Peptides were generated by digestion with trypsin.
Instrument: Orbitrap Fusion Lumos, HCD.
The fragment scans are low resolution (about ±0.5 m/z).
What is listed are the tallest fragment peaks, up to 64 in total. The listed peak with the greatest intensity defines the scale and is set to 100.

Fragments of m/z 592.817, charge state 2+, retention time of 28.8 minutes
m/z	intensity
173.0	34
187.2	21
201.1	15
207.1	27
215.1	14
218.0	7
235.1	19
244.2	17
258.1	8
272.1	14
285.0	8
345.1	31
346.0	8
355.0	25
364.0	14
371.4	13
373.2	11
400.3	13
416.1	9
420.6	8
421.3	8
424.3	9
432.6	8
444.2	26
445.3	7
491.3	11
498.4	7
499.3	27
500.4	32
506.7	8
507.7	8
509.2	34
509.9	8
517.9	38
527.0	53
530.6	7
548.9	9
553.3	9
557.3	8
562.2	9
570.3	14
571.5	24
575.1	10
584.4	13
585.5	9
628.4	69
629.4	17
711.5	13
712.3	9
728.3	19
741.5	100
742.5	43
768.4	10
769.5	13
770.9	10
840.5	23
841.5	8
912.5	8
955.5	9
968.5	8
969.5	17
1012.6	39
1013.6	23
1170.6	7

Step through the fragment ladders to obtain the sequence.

With m/z 592.817 and charge 2+, the precursor has a neutral mass of 1183.619 Da.

y ions in order from the C-terminus, measured from water plus a proton (19.018):
y2 244.2: +225.2 = maybe K/Q + P; order not shown
y3 400.3: +156.1 = R
y4 499.3: +99.0 = V
y5 628.4: +129.1 = E
y6 741.5: +113.1 = L/I
y7 840.5: +99.0 = V
y8 955.5: +115.0 = D
y9 1012.6: +57.1 = G
The whole peptide (MH+) lies 172.0 above the last y ion, matching maybe A + T, or D + G; order not shown

Series: b; read from: N-terminus; start: a proton (1.007):
b? 173.0: +172.0 = maybe A + T, or D + G; order not shown
b? 345.1: +172.1 = maybe A + T, or D + G; order not shown
b? 444.2: +99.1 = V
b? 557.3: +113.1 = L/I

From these steps alone: [172.0 Da]GDVLEVR[225.2 Da]. L is written for L/I.

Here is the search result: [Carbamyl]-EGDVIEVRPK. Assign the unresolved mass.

172.0 = [Carbamyl]-E (calculated 172.048)
225.2 = PK (calculated 225.148)
Peptide mass: 1183.620 Da (calculated).

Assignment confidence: 90%
Marked peaks: 244.2: y(2), 400.3: y(3), 499.3: y(4), 628.4: y(5), 741.5: y(6), 371.4: y(6)(2+), 840.5: y(7), 955.5: y(8), 1012.6: y(9), 506.7: y(9)(2+), 173.0: b(1), 345.1: b(3), 444.2: b(4), 557.3: b(5), 445.3: b(4) 13C, 629.4: y(5) 13C, 742.5: y(6) 13C, 841.5: y(7) 13C, 1013.6: y(9) 13C